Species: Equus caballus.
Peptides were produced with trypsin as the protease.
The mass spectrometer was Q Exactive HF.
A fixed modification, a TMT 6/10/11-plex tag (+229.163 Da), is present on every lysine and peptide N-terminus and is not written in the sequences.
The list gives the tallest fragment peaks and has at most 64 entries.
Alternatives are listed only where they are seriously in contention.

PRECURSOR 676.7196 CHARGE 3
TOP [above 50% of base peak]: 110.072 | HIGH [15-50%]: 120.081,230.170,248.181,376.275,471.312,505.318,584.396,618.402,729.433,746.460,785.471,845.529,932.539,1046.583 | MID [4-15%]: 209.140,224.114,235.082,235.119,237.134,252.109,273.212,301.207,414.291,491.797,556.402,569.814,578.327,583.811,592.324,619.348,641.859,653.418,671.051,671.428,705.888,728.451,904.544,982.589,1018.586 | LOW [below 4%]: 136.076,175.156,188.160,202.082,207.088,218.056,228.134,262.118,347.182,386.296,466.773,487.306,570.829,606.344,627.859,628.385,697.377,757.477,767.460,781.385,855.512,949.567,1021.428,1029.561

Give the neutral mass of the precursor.
The expression (m/z − 1.00728) × 3 evaluates to 2027.137 Da.

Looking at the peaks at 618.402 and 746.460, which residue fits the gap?
The spacing of 128.058 matches glutamine (Q), whose residue mass is 128.059.

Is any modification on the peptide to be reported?
The answer is no.

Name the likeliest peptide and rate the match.
AIGISNFNHVQIEK (0.99)

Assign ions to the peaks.
376.275: y1
505.318: y2
618.402: y3
746.460: y4
845.529: y5
982.589: y6
491.797: y6 2+
301.207: b1
414.291: b2
471.312: b3
584.396: b4
671.428: b5
785.471: b6
932.539: b7
1046.583: b8
592.324: b9 2+
641.859: b10 2+
705.888: b11 2+
487.306: y2-H2O
728.451: y4-H2O
729.433: y4-NH3
653.418: b5-H2O
767.460: b6-H2O
1029.561: b8-NH3
583.811: b9-NH3 2+
697.377: b11-NH3 2+
273.212: a1
386.296: a2
556.402: a4
757.477: a6
904.544: a7
1018.586: a8
671.051: precursor-NH3 3+
202.082: int(SN)
209.140: int(HV-CO)
224.114: int(NH-CO)
228.134: int(VQ)
237.134: int(HV)
252.109: int(NH)
262.118: int(NF)
110.072: Imm-H
120.081: Imm-F
230.170: intact tag